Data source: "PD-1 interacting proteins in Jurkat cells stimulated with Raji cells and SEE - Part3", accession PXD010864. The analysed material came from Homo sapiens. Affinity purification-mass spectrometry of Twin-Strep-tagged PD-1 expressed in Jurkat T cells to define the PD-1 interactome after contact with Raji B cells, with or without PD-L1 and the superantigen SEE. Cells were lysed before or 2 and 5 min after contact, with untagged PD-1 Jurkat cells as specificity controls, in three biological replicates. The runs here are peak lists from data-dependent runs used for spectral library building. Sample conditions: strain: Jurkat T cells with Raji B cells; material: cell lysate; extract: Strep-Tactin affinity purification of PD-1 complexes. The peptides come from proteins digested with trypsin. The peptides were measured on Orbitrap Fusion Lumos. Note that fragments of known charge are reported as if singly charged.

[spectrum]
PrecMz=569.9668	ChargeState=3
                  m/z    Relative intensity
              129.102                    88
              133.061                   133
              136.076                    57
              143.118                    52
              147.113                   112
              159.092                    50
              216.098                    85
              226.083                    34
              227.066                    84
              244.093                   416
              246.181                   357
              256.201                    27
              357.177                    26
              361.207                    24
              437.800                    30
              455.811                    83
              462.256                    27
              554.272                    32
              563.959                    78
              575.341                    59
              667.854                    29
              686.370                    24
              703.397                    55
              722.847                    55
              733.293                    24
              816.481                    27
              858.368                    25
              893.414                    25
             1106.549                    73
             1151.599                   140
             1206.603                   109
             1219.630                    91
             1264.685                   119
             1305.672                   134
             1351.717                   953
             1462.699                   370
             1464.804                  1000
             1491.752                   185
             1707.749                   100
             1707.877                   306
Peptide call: no confident match
Observed mass: 1706.879 Da